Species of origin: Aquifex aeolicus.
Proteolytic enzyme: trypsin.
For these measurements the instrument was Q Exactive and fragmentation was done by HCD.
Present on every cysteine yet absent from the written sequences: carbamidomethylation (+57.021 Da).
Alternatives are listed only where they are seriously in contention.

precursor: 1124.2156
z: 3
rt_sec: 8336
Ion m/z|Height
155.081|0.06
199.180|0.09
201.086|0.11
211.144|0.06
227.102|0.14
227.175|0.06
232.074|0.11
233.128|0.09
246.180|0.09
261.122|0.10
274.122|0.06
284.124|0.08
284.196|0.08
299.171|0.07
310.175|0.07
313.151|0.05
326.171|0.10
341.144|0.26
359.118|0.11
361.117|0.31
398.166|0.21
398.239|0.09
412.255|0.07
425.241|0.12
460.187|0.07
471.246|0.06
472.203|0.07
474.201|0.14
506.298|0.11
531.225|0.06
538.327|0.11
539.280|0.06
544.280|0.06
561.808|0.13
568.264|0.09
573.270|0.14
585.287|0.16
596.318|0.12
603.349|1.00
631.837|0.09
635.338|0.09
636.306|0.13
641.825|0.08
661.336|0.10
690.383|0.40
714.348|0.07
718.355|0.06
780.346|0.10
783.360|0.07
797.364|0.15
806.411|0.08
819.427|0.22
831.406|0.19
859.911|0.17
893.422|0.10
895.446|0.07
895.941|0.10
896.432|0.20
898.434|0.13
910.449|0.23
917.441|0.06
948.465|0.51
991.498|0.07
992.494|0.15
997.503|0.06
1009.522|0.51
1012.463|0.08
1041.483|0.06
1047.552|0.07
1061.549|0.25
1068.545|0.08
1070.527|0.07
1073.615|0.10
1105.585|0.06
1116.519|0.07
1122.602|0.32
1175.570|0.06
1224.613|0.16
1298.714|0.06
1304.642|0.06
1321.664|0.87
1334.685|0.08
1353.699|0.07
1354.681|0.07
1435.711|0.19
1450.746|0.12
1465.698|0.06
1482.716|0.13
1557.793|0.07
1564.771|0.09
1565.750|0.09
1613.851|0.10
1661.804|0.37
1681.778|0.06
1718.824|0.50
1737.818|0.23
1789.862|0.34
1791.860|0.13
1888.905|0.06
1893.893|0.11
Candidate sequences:
  ILDENPDLVICAEVAGPENPYIEESPPYVK: 99%
Modified residues: only the fixed ones
Molecular formula: C151H232N34O51S
Theoretical neutral mass: 3369.6326 Da
Mass error: -2.3 ppm
From protein: RNA ligase (aq_1106, O67191)
Protein's organism: Aquifex aeolicus
Labelled peaks: 155.081 [int. GP]; 199.180 [a2]; 201.086 [int. AE]; 227.102 [int. PE]; 227.175 [b2]; 232.074 [int. CA]; 233.128 [int. PY-CO]; 246.180 [y2]; 261.122 [int. PY]; 274.122 [int. IC]; 284.124 [int. GPE]; 326.171 [int. PDL]; 341.144 [int. ENP]; 359.118 [int. DEN]; 361.117 [int. CAE]; 398.166 [int. GPEN]; 425.241 [int. PDLV]; 460.187 [int. CAEV]; 471.246 [b4]; 472.203 [int. LDEN]; 474.201 [int. ICAE]; 506.298 [y4]; 568.264 [b5-NH3]; 585.287 [b5]; 603.349 [y5]; 661.336 [y11++]; 690.383 [y6]; 714.348 [int. PENPYI]; 718.355 [y12++]; 780.346 [b7-NH3]; 797.364 [b7]; 819.427 [y7]; 831.406 [y14++]; 859.911 [y15++]; 893.422 [b8-NH3]; 910.449 [b8]; 948.465 [y8]; 991.498 [b9-H2O]; 992.494 [b9-NH3]; 1009.522 [b9]; 1061.549 [y9]; 1105.585 [b10-NH3]; 1116.519 [y20-NH3++]; 1122.602 [b10]; 1224.613 [y10]; 1304.642 [y11-NH3]; 1321.664 [y11]; 1435.711 [y12]; 1465.698 [b13-NH3]; 1482.716 [b13]; 1661.804 [y14]; 1718.824 [y15]; 1789.862 [y16]